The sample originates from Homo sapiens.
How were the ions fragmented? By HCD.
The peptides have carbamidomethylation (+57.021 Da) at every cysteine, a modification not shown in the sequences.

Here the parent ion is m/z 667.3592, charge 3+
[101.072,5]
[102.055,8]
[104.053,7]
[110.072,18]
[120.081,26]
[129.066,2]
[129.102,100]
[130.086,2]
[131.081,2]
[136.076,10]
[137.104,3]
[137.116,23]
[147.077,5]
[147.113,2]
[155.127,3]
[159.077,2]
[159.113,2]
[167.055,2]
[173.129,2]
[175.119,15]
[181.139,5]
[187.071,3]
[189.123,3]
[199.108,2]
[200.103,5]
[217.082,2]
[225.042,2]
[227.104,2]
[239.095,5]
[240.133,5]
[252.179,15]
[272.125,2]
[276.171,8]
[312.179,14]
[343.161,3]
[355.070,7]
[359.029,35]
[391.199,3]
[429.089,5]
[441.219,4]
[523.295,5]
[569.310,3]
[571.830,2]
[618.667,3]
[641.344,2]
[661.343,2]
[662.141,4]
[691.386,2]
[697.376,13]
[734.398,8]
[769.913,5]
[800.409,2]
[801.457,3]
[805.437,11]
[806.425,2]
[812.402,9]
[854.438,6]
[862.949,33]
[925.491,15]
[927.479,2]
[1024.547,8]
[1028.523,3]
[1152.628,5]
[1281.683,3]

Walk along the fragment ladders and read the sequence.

The precursor at m/z 667.3592 with charge 3+ has a neutral mass of 1999.056 Da.

y ladder as read from the C-terminus, with water plus a proton (19.018) as the base:
y1 175.119: +156.101 = R
y2 312.179: +137.060 = H
y3 441.219: +129.040 = E
y4 569.310: +128.091 = K
y5 697.376: +128.066 = Q
y6 812.402: +115.026 = D
y7 925.491: +113.089 = L/I
y8 1024.547: +99.056 = V
y9 1152.628: +128.081 = K
y10 1281.683: +129.055 = E
Subtract the last y ion from the whole peptide (MH+): 718.38 = an unread stretch

b-ion series, N-terminus onward, starting at 1.007 (a proton):
b2 276.171: +275.164 = a mass that would fit F + K
b3 391.199: +115.028 = D

Across the two ladders, b 391.199 to the complement of y 1281.683: 328.19 = an unread stretch

From these steps alone: <gap 275.164>D<gap 328.19>EKVLDQKEHR. Leu and Ile weigh the same, so both are written L.

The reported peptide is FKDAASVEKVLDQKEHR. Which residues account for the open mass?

275.164 Da is FK, whose residues add up to 275.163.
328.19 Da is AASV, whose residues add up to 328.175.
Peptide mass: 1999.049 Da (calculated).

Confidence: 0.99
Ions assigned:
mz,ion
101.072,imm Q
102.055,imm E
110.072,imm H
120.081,imm F
131.081,int(AS-CO)
159.077,int(AS)
175.119,y1+
187.071,int(DA)
276.171,b2+
312.179,y2+
391.199,b3+
441.219,y3+
569.310,y4+
641.344,y10++
661.343,precursor-H2O+++
697.376,y5+
734.398,y12++
769.913,y13++
805.437,y14++
812.402,y6+
854.438,y15-NH3++
862.949,y15++
925.491,y7+
1024.547,y8+
1152.628,y9+
1281.683,y10+